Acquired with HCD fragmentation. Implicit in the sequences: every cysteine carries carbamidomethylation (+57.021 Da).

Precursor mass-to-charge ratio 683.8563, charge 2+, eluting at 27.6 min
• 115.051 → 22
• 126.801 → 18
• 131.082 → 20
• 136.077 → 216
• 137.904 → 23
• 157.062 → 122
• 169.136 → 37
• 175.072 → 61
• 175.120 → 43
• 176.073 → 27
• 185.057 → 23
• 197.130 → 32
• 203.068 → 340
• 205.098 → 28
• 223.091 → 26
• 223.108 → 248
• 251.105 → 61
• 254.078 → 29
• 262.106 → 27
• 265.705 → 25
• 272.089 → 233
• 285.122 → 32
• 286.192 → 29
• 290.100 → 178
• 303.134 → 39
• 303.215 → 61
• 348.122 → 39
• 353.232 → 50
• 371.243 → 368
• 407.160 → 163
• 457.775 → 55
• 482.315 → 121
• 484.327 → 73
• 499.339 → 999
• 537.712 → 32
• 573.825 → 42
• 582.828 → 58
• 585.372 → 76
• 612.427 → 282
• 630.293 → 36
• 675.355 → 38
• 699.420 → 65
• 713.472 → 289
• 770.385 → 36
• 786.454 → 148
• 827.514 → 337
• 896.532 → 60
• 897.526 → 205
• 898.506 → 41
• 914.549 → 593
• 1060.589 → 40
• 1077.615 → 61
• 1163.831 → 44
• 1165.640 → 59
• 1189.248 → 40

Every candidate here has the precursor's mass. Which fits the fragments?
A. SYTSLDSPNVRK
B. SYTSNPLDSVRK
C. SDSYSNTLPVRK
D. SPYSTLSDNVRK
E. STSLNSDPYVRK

The peptide is SDSYSNTLPVRK (C).

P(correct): 0.99
Peak identities: 136.077 Y immonium | 169.136 internal PV-CO | 175.072 a2+ | 185.057 b2-H2O+ | 197.130 internal PV | 203.068 b2+ | 223.108 internal SY-CO | 251.105 internal SY | 262.106 a3+ | 272.089 b3-H2O+ | 285.122 internal SNT-H2O | 286.192 y2-NH3+ | 290.100 b3+ | 303.134 internal SNT | 303.215 y2+ | 353.232 internal PVR | 457.775 y8++ | 482.315 y4-NH3+ | 499.339 y4+ | 573.825 y10-H2O++ | 582.828 y10++ | 612.427 y5+ | 713.472 y6+ | 827.514 y7+ | 896.532 y8-H2O+ | 897.526 y8-NH3+ | 914.549 y8+ | 1060.589 y9-NH3+ | 1077.615 y9+